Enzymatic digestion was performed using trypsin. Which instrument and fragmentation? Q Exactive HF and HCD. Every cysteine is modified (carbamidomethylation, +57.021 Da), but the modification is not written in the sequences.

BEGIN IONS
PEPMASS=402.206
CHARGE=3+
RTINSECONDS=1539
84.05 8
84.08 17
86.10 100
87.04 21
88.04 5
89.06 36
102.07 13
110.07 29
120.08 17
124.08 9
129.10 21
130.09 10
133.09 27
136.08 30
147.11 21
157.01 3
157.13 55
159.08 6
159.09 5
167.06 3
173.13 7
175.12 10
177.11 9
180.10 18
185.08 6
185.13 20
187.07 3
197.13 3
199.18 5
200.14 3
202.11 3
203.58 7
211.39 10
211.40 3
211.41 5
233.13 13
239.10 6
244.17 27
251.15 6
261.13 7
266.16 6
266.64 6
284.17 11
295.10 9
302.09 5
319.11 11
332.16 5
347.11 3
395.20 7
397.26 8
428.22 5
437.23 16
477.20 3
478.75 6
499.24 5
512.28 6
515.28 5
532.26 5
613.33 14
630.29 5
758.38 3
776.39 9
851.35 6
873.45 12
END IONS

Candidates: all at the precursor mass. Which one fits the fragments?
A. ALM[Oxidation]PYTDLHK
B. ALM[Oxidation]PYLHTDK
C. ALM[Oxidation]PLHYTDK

Option A: ALM[Oxidation]PYTDLHK. b and y ions that find a matching peak: 10 for A, 7 for B and 6 for C.

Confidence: 99%
Fragment assignments: 147.11 y1, 284.17 y2, 397.26 y3, 512.28 y4, 613.33 y5, 776.39 y6, 873.45 y7, 437.23 y7++, 185.13 b2, 332.16 b3, 129.10 y1-H2O, 130.09 y1-NH3, 266.16 y2-H2O, 758.38 y6-H2O, 428.22 y7-H2O++, 157.13 a2, 251.15 internal LH, 261.13 internal LM[Oxidation], 477.20 internal PYTD, 84.08 imm(K-NH3), 86.10 imm(L/I), 88.04 imm(D), 110.07 imm(H), 136.08 imm(Y)